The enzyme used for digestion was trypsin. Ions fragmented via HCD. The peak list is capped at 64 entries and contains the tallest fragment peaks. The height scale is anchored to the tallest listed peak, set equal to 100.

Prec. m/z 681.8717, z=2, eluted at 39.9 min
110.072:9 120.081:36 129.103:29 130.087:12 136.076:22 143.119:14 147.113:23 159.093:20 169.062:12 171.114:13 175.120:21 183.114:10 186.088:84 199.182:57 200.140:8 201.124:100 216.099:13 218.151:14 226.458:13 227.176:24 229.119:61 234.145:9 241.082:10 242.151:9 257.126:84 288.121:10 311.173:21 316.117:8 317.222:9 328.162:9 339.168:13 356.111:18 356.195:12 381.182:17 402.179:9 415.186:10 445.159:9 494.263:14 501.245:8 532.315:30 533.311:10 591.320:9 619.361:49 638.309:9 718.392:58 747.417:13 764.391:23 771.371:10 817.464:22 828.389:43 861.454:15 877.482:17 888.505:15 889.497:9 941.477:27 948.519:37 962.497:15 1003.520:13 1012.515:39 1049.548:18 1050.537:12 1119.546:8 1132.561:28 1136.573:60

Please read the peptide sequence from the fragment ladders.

The precursor at m/z 681.8717 with charge 2+ has a neutral mass of 1361.729 Da.

y-ion series, C-terminus onward, starting at 19.018 (water plus a proton):
y1 175.120: +156.102 = R
y? 619.361: +444.241 = a gap (residues unknown)
y? 747.417: +128.056 = Q
y? 861.454: +114.037 = N
y? 962.497: +101.043 = T
y? 1049.548: +87.051 = S
y? 1136.573: +87.025 = S
From the last y ion to the whole peptide (MH+): 226.16 = a mass that would fit L/I + L/I

Reading, N- to C-terminus: [226.16 Da]SSTNQ[444.241 Da]R (unresolved stretches are given as masses).

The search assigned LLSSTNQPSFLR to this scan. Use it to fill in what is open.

The gap of 226.16 is LL, calculated 226.168.
The gap of 444.241 is PSFL, calculated 444.237.
Its calculated mass is 1361.730 Da, and the precursor gives 1361.729.

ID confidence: very strong, 99%
What each peak is: 120.081 imm. F, 175.120 y1+, 199.182 a2+, 227.176 b2+, 619.361 y5+, 747.417 y6+, 861.454 y7+, 962.497 y8+, 1049.548 y9+, 1119.546 y10-NH3+, 1136.573 y10+